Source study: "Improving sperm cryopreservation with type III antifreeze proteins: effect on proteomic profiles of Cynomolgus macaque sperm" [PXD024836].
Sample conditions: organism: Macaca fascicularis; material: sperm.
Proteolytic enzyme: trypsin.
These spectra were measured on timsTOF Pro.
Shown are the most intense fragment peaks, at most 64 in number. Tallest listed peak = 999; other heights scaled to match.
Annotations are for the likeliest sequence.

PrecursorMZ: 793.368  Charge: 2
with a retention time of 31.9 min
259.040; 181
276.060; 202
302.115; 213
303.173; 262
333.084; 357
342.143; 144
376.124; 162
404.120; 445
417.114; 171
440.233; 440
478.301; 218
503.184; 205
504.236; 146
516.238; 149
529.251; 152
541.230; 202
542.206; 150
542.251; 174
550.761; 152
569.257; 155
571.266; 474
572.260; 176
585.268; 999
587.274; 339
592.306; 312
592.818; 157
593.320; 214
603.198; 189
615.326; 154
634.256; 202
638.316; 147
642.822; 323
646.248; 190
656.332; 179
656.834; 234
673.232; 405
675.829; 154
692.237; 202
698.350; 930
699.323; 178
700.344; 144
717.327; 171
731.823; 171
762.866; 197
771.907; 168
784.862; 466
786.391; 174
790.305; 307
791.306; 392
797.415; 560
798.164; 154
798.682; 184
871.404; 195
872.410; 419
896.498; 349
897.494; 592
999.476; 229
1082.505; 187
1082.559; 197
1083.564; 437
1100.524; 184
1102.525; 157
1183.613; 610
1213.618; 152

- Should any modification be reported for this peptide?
  No modifications to list.

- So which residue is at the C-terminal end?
  Arginine, R.

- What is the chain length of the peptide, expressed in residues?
  A total of 13 residues.

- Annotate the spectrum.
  {"302.115": "b2", "303.173": "y2", "440.233": "y3", "542.251": "y9-NH3++", "550.761": "y9++", "569.257": "b5-H2O", "571.266": "y4", "587.274": "b5", "642.822": "y11++", "700.344": "y12++", "784.862": "parent-NH3++", "871.404": "y7", "999.476": "y8", "1082.505": "y9-H2O", "1100.524": "y9", "1213.618": "y10"}

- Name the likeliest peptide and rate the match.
  WDALTQTQAMHQR
P(correct): 0.99

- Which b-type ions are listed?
  b2 and b5.

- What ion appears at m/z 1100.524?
  The ion at m/z 1100.524 is y9, corresponding to the last 9 residues (TQTQAMHQR), charge 1+.

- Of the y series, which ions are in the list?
  y2, y3, y4, y7, y8, y9, y10, y11 and y12.

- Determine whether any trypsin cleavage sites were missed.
  Count: 0.